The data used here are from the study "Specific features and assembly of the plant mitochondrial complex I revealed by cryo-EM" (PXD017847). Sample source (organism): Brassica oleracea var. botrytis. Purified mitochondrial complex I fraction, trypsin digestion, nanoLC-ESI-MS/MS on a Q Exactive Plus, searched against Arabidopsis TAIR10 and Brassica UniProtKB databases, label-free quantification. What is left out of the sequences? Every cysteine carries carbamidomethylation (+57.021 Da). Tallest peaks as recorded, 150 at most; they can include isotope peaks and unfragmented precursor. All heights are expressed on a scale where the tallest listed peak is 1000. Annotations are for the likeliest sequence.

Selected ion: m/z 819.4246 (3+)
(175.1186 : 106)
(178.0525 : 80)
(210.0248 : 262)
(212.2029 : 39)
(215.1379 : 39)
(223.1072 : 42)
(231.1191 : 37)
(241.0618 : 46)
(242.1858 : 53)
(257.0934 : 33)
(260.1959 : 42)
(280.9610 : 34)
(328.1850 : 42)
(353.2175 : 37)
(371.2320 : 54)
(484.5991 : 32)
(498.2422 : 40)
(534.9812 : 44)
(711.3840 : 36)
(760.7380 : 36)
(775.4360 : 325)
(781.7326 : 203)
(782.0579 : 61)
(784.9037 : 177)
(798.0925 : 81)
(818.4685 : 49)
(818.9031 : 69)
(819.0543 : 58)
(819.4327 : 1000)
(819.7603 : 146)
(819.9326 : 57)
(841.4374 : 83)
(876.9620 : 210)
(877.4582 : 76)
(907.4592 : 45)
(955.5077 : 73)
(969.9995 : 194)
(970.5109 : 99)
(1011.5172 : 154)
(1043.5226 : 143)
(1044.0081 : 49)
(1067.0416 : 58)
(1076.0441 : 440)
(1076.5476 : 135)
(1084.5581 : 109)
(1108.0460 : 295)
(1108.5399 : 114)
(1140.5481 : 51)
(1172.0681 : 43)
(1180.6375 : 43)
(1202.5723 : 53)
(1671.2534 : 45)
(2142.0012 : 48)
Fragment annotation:
- 175.12: y1
- 242.19: b2
- 353.22: b3-H2O
- 371.23: b3
- 711.38: b6-CH4SO
- 781.73: y18+++
- 782.06: y18+++ isotope
- 784.90: y12++
- 798.09: precursor-CH4SO+++
- 819.43: precursor+++
- 819.76: precursor+++ isotope
- 841.44: y13++
- 876.96: y14++
- 877.46: y14++ isotope
- 970.00: y15++
- 970.51: y15++ isotope
- 1011.52: y16-CH4SO++
- 1043.52: y16++
- 1044.01: y16++ isotope
- 1076.04: y17-CH4SO++
- 1076.55: y17-CH4SO++ isotope
- 1108.05: y17++
- 1108.54: y17++ isotope
- 1172.07: y18++
- 1202.57: y9
Top candidate: IKEM[Oxidation]WALPIRPYGFWTFER - 0.99
PTMs: oxidation on M4; Matched intensity: 68%; Backbone bonds with an ion: 9 of 18; Precursor neutral mass: 2455.252 Da; Order not shown by the fragments: P8-R10, P11-E18